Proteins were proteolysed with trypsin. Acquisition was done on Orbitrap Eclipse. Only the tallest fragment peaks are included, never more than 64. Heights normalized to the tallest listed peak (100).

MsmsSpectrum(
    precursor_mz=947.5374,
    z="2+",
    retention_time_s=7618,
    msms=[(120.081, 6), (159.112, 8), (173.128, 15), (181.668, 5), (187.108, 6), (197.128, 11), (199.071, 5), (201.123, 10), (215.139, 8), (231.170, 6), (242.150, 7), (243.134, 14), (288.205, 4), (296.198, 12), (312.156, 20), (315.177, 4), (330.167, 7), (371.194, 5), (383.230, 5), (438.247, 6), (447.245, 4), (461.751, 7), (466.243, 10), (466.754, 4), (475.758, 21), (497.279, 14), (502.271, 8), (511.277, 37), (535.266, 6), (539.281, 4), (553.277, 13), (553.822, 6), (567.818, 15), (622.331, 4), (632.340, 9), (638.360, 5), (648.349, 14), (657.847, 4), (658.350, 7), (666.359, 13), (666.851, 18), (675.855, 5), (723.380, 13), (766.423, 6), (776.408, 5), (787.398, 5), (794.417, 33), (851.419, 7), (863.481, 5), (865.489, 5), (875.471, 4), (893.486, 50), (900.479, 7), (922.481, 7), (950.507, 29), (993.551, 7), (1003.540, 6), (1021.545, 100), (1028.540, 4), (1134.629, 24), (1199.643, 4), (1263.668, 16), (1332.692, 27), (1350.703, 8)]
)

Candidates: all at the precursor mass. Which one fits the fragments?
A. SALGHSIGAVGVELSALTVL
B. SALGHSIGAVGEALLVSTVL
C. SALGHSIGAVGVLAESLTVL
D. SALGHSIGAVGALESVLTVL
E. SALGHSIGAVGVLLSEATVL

Choose D, SALGHSIGAVGALESVLTVL. b and y ions matched to peaks: 10 for A, 12 for B, 10 for C, 18 for D and 10 for E.

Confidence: near certain
Labelled peaks:
* 159.11 = internal SV-CO
* 173.13 = internal SI-CO
* 187.11 = internal SV
* 197.13 = internal LT-H2O
* 201.12 = internal SI
* 215.14 = internal LT
* 231.17 = y2+
* 242.15 = internal ALG
* 243.13 = internal LE
* 312.16 = internal LES-H2O
* 330.17 = internal LES
* 371.19 = internal GALE
* 438.25 = a5+
* 447.25 = b10++
* 466.24 = b5+
* 466.75 = b11-H2O++
* 475.76 = b11++
* 502.27 = b12-H2O++
* 511.28 = b12++
* 535.27 = b6-H2O+
* 553.28 = b6+
* 567.82 = b13++
* 632.34 = b14++
* 638.36 = a7+
* 648.35 = b7-H2O+
* 666.36 = b7+
* 666.85 = b15-H2O++
* 675.86 = b15++
* 723.38 = b8+
* 766.42 = a9+
* 776.41 = b9-H2O+
* 794.42 = b9+
* 865.49 = a10+
* 875.47 = b10-H2O+
* 893.49 = b10+
* 950.51 = b11+
* 993.55 = a12+
* 1003.54 = b12-H2O+
* 1021.55 = b12+
* 1134.63 = b13+
* 1263.67 = b14+
* 1332.69 = b15-H2O+
* 1350.70 = b15+